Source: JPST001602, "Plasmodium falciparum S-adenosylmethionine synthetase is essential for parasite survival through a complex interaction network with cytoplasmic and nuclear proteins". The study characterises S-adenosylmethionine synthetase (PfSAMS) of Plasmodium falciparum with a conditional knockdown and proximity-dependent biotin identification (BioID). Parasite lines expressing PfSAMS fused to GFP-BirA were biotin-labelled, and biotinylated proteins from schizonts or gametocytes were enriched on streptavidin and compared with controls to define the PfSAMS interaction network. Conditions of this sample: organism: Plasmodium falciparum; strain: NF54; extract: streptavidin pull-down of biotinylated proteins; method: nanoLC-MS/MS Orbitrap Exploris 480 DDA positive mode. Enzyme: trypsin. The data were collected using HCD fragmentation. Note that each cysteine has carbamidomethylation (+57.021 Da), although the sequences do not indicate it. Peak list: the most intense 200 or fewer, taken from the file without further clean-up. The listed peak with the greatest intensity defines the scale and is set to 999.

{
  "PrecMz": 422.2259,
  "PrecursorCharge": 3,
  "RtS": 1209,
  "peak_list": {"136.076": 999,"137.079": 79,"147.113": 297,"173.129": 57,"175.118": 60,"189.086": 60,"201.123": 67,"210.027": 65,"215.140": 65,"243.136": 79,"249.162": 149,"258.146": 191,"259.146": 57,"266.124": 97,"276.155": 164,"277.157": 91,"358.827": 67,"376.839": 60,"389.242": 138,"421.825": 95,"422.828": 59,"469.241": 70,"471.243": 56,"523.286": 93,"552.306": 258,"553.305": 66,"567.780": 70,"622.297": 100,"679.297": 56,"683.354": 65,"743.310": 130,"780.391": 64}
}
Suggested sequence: IKNEPMYLEK
Reliability: 0.99
Alternatives: none close
Mods: none
Elemental formula: C57H93N13O17S
Calculated monoisotopic mass: 1263.6533 Da
Error: +2.0 ppm
Matched intensity: 69%
Backbone bonds with an ion: 6 of 9
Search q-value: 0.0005
Residues whose order the peaks leave open: I1-E4
Fragment ions: 136.076 Imm-Y; 137.079 Imm-Y+i; 147.113 y1; 243.136 b4²⁺; 249.162 int(YL-CO); 258.146 y2-H2O; 276.155 y2; 277.157 int(YL); 389.242 y3; 469.241 int(KNEP); 552.306 y4; 553.305 y4+i; 567.780 y9-NH3²⁺; 683.354 y5; 780.391 y6